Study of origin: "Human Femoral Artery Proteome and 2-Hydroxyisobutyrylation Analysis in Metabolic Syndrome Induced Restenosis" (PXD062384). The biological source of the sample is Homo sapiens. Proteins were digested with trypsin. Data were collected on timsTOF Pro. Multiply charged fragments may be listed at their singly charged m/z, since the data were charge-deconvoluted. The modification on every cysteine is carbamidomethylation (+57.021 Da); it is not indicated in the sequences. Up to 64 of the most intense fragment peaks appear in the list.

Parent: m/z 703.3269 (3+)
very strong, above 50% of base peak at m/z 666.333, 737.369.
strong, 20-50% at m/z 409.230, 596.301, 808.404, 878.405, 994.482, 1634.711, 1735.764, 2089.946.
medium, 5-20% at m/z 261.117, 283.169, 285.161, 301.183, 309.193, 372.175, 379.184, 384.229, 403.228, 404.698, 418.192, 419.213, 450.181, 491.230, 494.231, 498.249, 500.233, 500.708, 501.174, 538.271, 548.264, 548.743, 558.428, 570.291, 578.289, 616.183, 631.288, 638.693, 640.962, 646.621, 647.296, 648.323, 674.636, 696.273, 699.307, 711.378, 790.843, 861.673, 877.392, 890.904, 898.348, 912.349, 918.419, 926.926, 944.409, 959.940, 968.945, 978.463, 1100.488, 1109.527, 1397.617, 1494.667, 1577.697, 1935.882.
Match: no peptide assigned
Precursor neutral mass: 2106.959 Da